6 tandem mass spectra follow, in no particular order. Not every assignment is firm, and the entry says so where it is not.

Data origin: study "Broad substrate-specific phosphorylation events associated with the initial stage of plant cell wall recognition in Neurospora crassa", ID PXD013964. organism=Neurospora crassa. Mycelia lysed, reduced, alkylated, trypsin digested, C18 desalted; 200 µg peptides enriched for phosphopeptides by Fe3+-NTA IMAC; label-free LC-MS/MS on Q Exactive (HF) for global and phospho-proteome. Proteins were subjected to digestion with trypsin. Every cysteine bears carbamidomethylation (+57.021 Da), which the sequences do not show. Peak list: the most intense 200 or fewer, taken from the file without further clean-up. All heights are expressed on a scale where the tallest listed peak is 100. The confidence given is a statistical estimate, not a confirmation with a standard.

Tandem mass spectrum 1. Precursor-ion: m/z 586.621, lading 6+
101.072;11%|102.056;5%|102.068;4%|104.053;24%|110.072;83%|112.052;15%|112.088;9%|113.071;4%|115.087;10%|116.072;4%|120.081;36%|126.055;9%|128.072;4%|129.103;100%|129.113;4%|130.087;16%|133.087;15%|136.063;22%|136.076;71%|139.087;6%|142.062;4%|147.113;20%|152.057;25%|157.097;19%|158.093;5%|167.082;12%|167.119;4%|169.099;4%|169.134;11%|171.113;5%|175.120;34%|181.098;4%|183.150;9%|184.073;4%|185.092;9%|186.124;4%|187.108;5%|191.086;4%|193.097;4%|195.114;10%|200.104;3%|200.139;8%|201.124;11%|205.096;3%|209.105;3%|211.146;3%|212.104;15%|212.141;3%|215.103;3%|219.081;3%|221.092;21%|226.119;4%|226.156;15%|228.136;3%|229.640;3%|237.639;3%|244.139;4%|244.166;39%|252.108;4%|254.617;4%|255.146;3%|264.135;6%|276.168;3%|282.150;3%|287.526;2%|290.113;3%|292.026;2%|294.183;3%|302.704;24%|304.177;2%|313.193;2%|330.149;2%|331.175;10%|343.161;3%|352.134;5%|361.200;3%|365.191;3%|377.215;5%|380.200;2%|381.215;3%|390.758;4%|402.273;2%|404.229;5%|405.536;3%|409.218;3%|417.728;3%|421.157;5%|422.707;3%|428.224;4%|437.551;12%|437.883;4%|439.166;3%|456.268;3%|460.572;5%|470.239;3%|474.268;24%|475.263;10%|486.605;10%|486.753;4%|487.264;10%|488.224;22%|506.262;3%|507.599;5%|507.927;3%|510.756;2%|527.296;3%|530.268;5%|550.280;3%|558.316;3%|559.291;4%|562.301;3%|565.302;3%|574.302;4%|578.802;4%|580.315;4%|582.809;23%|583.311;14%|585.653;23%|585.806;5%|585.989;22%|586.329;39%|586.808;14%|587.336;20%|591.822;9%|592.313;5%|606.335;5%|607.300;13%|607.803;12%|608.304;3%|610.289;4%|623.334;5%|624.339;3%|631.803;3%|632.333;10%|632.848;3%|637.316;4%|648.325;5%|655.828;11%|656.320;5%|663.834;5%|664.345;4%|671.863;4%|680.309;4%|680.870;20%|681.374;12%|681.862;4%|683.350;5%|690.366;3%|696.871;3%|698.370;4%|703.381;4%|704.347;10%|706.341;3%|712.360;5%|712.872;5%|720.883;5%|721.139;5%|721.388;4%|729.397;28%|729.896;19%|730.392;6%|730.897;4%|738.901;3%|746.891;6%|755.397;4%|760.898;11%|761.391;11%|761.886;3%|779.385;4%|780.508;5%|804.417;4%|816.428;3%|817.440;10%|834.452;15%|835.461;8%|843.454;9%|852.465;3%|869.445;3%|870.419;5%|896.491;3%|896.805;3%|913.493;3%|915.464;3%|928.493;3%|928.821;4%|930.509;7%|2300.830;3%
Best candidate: YGMSPPPSATGSRPAHHNLPPVSSRPPPS[+79.9663]PTTR via the M+1 peak
Confidence in the match: 60%
Next best: anything else (40%)
Interpreted peaks: 104.053 [immonium M] | 110.072 [immonium H] | 112.088 [immonium R-NH3] | 129.113 [immonium R] | 136.076 [immonium Y] | 158.093 [y1-NH3] | 175.120 [y1] | 193.097 [a2] | 221.092 [b2] | 237.639 [y4 2+] | 276.168 [y2] | 294.183 [int. PPV] | 331.175 [int. SSR] | 352.134 [b3] | 365.191 [int. HNL] | 377.215 [y3] | 381.215 [int. PPVS] | 417.728 [y8-H3PO4 2+] | 421.157 [b4-H2O] | 428.224 [int. SSRP] | 439.166 [b4] | 474.268 [y4] | 527.296 [int. PVSSR] | 582.809 [y11-H3PO4 2+] | 583.311 [y11-H3PO4 2+ iso1] | 631.803 [y11 2+] | 680.870 [y13-H3PO4 2+] | 681.374 [y13-H3PO4 2+ iso1] | 729.397 [y14-H3PO4 2+] | 729.896 [y14-H3PO4 2+ iso1] | 730.392 [y14-H3PO4 2+ iso2] | 730.897 [y14-H3PO4 2+ iso3] | 834.452 [y8-H3PO4] | 835.461 [y8-H3PO4 iso1]

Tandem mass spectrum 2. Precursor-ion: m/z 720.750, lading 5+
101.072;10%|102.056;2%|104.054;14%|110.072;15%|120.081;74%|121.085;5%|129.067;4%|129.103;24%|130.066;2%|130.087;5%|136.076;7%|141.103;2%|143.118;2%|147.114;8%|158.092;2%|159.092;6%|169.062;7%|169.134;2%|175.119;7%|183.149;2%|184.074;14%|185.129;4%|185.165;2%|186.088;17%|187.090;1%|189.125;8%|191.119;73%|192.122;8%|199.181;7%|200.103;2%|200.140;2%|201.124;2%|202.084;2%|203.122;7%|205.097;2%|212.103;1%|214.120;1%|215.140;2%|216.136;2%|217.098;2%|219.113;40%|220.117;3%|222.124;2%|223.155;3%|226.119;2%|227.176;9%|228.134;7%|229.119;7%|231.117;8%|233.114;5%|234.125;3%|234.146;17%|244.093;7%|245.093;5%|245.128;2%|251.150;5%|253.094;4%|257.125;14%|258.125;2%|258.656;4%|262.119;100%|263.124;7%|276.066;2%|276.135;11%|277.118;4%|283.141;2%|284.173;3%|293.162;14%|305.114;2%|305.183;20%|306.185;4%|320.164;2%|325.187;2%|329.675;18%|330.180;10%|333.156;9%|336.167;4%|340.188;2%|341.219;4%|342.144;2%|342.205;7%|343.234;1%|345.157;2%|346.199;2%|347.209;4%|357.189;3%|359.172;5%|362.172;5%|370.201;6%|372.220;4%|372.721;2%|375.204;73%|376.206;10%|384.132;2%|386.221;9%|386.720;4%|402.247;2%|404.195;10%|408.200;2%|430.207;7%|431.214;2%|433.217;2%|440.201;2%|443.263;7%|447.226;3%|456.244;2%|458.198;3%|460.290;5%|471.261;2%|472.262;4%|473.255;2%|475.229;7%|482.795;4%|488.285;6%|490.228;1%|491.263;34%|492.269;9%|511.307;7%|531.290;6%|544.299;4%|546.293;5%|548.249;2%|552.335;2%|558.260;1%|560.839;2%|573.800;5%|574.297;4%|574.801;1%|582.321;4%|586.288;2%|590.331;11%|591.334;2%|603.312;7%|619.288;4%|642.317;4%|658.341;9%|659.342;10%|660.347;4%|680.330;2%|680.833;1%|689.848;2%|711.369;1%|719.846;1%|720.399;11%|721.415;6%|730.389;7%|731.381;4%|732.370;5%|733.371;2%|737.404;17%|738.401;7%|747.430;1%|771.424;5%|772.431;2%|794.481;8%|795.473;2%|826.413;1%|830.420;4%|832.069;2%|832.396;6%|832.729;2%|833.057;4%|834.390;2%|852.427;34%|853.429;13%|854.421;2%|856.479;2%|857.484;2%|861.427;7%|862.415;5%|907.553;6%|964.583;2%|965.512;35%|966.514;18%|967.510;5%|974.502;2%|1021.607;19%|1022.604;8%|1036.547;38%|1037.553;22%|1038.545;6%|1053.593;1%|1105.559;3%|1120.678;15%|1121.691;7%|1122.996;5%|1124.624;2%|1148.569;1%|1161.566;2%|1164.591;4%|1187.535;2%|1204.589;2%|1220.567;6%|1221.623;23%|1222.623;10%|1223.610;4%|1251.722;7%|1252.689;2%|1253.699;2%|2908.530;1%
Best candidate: HLHGVNLLDGAVKGEEFDYFHDMIMAQEQVR via the M+1 peak
Confidence in the match: 90%
Next best: none found
Interpreted peaks: 101.072 [immonium Q] | 102.056 [immonium E] | 104.054 [immonium M] | 110.072 [immonium H] | 120.081 [immonium F] | 121.085 [immonium F iso1] | 136.076 [immonium Y] | 158.092 [y1-NH3] | 175.119 [y1] | 223.155 [a2] | 228.134 [int. GAV] | 244.093 [int. DGA] | 251.150 [b2] | 329.675 [b6 2+] | 330.180 [b6 2+ iso1] | 341.219 [int. NLL] | 342.205 [int. LLD] | 357.189 [y6-NH3 2+] | 370.201 [b3-H2O] | 384.132 [int. HDM] | 386.221 [b7 2+] | 386.720 [b7 2+ iso1] | 402.247 [y3] | 408.200 [int. HGVN] | 456.244 [int. NLLD] | 471.261 [b14 3+] | 491.263 [b9-H2O 2+] | 531.290 [y4] | 544.299 [b5] | 642.317 [y5-NH3] | 658.341 [b6] | 659.342 [y5] | 660.347 [y5 iso1] | 730.389 [y6] | 771.424 [b7] | 772.431 [b7 iso1] | 832.069 [b22 3+] | 832.396 [b22 3+ iso1] | 832.729 [b22 3+ iso2] | 833.057 [b22 3+ iso3] | 834.390 [y13 2+] | 861.427 [y7] | 974.502 [y8] | 1105.559 [y9] | 1122.996 [y18 2+] | 1220.567 [y10]

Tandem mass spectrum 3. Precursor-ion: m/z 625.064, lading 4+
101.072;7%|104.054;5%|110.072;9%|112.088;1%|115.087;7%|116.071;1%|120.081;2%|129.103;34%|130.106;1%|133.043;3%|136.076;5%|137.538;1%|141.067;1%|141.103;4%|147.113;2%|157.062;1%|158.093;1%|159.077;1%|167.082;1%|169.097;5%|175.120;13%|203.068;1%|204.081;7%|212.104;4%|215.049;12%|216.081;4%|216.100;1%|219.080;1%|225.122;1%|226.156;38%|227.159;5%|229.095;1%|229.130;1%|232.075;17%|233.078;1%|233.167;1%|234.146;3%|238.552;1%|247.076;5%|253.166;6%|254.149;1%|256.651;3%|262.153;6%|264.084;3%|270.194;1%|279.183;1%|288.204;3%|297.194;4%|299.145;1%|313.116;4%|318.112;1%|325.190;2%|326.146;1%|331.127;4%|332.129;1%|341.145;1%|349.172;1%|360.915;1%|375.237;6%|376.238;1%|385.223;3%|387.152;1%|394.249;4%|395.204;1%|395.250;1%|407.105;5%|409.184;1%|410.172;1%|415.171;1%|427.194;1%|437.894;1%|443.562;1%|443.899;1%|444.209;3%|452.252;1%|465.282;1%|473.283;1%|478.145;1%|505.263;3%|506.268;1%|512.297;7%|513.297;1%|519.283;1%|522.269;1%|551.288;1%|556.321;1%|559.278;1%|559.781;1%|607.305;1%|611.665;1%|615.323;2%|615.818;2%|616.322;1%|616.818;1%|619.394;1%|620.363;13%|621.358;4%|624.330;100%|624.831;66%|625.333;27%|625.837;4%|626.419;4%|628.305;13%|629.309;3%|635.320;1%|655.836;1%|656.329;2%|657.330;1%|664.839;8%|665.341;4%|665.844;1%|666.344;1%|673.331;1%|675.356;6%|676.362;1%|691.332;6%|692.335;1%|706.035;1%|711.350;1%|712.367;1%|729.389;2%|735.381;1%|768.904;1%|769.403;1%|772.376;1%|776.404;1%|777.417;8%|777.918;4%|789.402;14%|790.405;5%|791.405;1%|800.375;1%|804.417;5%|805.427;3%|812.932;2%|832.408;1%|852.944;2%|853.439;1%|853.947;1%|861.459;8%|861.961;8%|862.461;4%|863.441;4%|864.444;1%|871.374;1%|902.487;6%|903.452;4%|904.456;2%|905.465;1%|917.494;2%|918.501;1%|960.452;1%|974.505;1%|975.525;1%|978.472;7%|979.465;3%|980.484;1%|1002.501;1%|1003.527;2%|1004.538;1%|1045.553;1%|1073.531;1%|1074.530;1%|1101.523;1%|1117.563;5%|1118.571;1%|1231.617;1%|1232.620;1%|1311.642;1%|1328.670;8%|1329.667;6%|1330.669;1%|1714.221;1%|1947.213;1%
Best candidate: ACMDAPKPAPKPNNTINYHLSR via the M+2 peak
Confidence in the match: 99%
Next best: none found
Interpreted peaks: 104.054 [immonium M] | 110.072 [immonium H] | 112.088 [immonium R-NH3] | 133.043 [immonium C(cam)] | 136.076 [immonium Y] | 158.093 [y1-NH3] | 175.120 [y1] | 204.081 [a2] | 232.075 [b2] | 233.078 [b2 iso1] | 256.651 [y4 2+] | 262.153 [y2] | 297.194 [int. APK] | 318.112 [int. MDA] | 326.146 [int. PNN] | 375.237 [y3] | 376.238 [y3 iso1] | 395.204 [y6 2+] | 407.105 [int. CMD] | 415.171 [int. NYH] | 427.194 [b8-H2O 2+] | 443.562 [y11 3+] | 443.899 [y11 3+ iso1] | 478.145 [b4] | 512.297 [y4] | 513.297 [y4 iso1] | 607.305 [y10-H2O 2+] | 619.394 [int. PKPAPK] | 655.836 [y11-H2O 2+] | 656.329 [y11-NH3 2+] | 664.839 [y11 2+] | 665.341 [y11 2+ iso1] | 665.844 [y11 2+ iso2] | 666.344 [y11 2+ iso3] | 675.356 [y5] | 676.362 [y5 iso1] | 768.904 [y13-NH3 2+] | 769.403 [y13-NH3 2+ iso1] | 772.376 [y6-NH3] | 777.417 [y13 2+] | 777.918 [y13 2+ iso1] | 789.402 [y6] | 790.405 [y6 iso1] | 791.405 [y6 iso2] | 804.417 [y14-NH3 2+] | 812.932 [y14 2+] | 852.944 [y15-NH3 2+] | 853.439 [y15-NH3 2+ iso1] | 853.947 [y15-NH3 2+ iso2] | 861.459 [y15 2+] | 861.961 [y15 2+ iso1] | 862.461 [y15 2+ iso2] | 871.374 [b8] | 902.487 [y7] | 1003.527 [y8] | 1004.538 [y8 iso1] | 1117.563 [y9] | 1118.571 [y9 iso1] | 1231.617 [y10] | 1232.620 [y10 iso1] | 1311.642 [y11-NH3] | 1328.670 [y11] | 1329.667 [y11 iso1] | 1330.669 [y11 iso2]

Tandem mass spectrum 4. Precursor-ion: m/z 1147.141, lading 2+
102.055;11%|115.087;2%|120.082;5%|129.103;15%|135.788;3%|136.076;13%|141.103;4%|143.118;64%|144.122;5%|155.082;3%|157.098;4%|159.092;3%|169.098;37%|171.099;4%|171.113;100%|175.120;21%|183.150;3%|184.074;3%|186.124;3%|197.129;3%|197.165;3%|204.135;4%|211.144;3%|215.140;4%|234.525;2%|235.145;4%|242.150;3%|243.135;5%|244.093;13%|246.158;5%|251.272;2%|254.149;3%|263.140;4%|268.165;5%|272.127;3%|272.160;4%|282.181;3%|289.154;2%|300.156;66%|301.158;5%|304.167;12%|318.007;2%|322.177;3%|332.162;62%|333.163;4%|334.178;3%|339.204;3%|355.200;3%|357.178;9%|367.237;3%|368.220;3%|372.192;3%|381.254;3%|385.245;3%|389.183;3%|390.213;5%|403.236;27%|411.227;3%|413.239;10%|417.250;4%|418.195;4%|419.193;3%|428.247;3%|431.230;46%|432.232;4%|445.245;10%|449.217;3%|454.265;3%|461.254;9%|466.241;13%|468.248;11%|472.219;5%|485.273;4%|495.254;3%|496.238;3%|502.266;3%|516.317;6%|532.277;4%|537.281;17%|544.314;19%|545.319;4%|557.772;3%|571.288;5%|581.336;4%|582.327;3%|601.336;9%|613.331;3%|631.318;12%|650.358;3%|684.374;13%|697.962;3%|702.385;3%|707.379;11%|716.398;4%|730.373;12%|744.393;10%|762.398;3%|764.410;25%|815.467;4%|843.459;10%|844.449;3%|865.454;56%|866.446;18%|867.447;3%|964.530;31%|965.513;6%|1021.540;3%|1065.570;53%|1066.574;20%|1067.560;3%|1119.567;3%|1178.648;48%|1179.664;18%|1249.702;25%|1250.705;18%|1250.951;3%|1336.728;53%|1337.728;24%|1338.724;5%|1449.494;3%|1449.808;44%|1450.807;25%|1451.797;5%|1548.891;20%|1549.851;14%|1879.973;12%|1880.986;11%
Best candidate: GLELPAYVLSALTVTGGIAGYAR via the M+1 peak
Confidence in the match: 99%
Next best: none found
Interpreted peaks: 102.055 [immonium E] | 136.076 [immonium Y] | 141.103 [int. PA-CO] | 143.118 [a2] | 144.122 [a2 iso1] | 169.098 [int. PA] | 171.113 [b2] | 175.120 [y1] | 183.150 [int. LP-CO] | 197.129 [int. LT-H2O] | 211.144 [int. LP] | 215.140 [int. LT] | 235.145 [int. YV-CO] | 242.150 [int. GIA] | 243.135 [int. LE] | 246.158 [y2] | 263.140 [int. YV] | 272.160 [a3] | 282.181 [int. LPA] | 300.156 [b3] | 301.158 [b3 iso1] | 332.162 [int. PAY] | 333.163 [int. PAY iso1] | 334.178 [int. AYV] | 385.245 [a4] | 411.227 [int. ELPA] | 413.239 [b4] | 431.230 [int. PAYV] | 432.232 [int. PAYV iso1] | 445.245 [int. LPAY] | 449.217 [y4-NH3] | 466.241 [y4] | 537.281 [y5] | 544.314 [int. PAYVL] | 545.319 [int. PAYVL iso1] | 581.336 [b6] | 650.358 [y6] | 707.379 [y7] | 716.398 [y15-H2O 2+] | 744.393 [b7] | 764.410 [y8] | 815.467 [a8] | 843.459 [b8] | 865.454 [y9] | 964.530 [y10] | 1065.570 [y11] | 1066.574 [y11 iso1] | 1178.648 [y12] | 1249.702 [y13] | 1250.705 [y13 iso1] | 1336.728 [y14] | 1337.728 [y14 iso1] | 1338.724 [y14 iso2] | 1449.808 [y15] | 1450.807 [y15 iso1] | 1548.891 [y16]

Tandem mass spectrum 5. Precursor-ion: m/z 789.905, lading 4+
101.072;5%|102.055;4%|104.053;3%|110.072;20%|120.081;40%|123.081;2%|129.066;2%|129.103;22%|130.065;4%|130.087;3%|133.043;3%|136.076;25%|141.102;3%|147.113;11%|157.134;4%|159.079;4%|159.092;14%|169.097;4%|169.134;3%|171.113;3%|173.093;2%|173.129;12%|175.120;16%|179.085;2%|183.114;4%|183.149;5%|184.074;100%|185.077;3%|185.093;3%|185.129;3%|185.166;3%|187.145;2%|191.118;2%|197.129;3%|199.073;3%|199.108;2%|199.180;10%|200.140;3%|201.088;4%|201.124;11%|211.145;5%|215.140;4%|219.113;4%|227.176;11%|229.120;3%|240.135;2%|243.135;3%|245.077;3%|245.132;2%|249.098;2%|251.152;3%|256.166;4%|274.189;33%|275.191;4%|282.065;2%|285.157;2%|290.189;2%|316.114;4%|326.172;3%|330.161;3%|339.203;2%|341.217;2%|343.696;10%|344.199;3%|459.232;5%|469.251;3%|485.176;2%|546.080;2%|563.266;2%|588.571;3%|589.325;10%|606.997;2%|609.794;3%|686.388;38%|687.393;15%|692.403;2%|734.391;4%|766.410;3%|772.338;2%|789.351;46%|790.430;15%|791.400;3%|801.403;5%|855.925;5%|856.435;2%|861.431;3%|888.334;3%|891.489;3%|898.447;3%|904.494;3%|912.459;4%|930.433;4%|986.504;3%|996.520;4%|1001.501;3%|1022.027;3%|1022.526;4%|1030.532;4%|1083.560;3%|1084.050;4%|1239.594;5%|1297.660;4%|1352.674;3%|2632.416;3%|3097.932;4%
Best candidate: KSQAM[+15.9949]LNSIDDLLQHLFALAEDPSIDVR via the M+1 peak
Confidence in the match: 85%
Next best: anything else (15%)
Interpreted peaks: 101.072 [immonium Q] | 102.055 [immonium E] | 104.053 [immonium M] | 110.072 [immonium H] | 120.081 [immonium F] | 175.120 [y1] | 199.108 [b2-NH3] | 243.135 [y4-NH3 2+] | 256.166 [int. ALA] | 274.189 [y2] | 275.191 [y2 iso1] | 316.114 [int. AED] | 343.696 [y6 2+] | 344.199 [y6 2+ iso1] | 589.325 [y5] | 686.388 [y6] | 687.393 [y6 iso1] | 801.403 [y7] | 855.925 [b15 2+] | 912.459 [b16 2+] | 1001.501 [y9] | 1297.660 [y23 2+]

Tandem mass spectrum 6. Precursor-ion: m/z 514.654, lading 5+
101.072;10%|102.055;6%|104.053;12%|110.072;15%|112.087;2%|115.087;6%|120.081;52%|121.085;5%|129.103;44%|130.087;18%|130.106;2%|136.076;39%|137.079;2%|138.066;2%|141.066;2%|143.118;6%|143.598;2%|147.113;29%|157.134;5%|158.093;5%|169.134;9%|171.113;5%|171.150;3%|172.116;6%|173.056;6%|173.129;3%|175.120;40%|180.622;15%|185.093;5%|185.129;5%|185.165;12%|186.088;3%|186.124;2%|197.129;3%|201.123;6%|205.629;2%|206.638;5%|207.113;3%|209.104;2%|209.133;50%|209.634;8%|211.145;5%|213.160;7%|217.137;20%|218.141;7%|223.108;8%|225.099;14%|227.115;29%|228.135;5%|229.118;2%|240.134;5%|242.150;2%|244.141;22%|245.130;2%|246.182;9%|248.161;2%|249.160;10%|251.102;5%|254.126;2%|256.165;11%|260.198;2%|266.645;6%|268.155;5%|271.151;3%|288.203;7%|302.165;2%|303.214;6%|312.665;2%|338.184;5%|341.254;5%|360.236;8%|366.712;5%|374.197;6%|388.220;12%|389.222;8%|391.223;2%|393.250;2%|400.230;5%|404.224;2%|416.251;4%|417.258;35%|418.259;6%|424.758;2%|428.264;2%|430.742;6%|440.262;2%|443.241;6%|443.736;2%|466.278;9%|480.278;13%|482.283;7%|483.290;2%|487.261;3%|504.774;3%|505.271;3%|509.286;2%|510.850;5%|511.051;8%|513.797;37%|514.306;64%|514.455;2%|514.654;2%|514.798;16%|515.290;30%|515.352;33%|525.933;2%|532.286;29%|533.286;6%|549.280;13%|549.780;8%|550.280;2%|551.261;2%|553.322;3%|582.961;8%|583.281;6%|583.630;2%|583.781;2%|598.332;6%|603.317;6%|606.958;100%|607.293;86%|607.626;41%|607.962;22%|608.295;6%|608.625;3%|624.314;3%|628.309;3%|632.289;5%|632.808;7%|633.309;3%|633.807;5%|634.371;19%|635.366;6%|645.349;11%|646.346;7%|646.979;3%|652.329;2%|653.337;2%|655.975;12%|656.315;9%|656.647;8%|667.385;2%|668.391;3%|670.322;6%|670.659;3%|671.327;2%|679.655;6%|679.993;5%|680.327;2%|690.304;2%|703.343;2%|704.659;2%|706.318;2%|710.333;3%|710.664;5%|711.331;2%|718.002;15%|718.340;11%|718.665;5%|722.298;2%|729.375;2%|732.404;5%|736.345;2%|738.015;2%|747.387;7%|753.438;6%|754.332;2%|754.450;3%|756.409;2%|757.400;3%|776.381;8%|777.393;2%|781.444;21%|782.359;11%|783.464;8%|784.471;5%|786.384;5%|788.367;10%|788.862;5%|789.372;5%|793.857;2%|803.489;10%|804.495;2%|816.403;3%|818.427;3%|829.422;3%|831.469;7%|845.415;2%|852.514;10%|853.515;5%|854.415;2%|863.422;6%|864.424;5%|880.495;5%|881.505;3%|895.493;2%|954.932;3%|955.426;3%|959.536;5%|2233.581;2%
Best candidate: SRPVSAMRPDGTYREDFADGGKR via the M+1 peak
Confidence in the match: 99%
Next best: none found
Interpreted peaks: 102.055 [immonium E] | 104.053 [immonium M] | 112.087 [immonium R-NH3] | 120.081 [immonium F] | 121.085 [immonium F iso1] | 136.076 [immonium Y] | 137.079 [immonium Y iso1] | 143.598 [y2-NH3 2+] | 158.093 [y1-NH3] | 169.134 [int. PV-CO] | 173.056 [int. DG] | 175.120 [y1] | 180.622 [y3 2+] | 186.124 [int. GK] | 197.129 [int. PV] | 209.133 [y4 2+] | 209.634 [y4 2+ iso1] | 227.115 [b2-NH3] | 244.141 [b2] | 266.645 [y5 2+] | 302.165 [y6 2+] | 303.214 [y2] | 360.236 [y3] | 400.230 [y4-NH3] | 417.258 [y4] | 418.259 [y4 iso1] | 440.262 [b4] | 443.241 [b8 2+] | 509.286 [b5-H2O] | 510.850 [precursor-H2O 5+] | 511.051 [precursor-NH3 5+] | 514.455 [precursor 5+] | 514.654 [precursor 5+ iso1] | 532.286 [y5] | 533.286 [y5 iso1] | 549.280 [b10 2+] | 549.780 [b10 2+ iso1] | 550.280 [b10 2+ iso2] | 598.332 [b6] | 603.317 [y6] | 606.958 [b16 3+] | 607.293 [b16 3+ iso1] | 607.626 [b16 3+ iso2] | 607.962 [b16 3+ iso3] | 628.309 [b12 2+] | 655.975 [b17 3+] | 656.315 [b17 3+ iso1] | 656.647 [b17 3+ iso2] | 679.655 [b18 3+] | 679.993 [b18 3+ iso1] | 680.327 [b18 3+ iso2] | 710.333 [y19 3+] | 710.664 [y19 3+ iso1] | 718.002 [b19 3+] | 718.340 [b19 3+ iso1] | 729.375 [b7] | 736.345 [y13 2+] | 793.857 [y14 2+]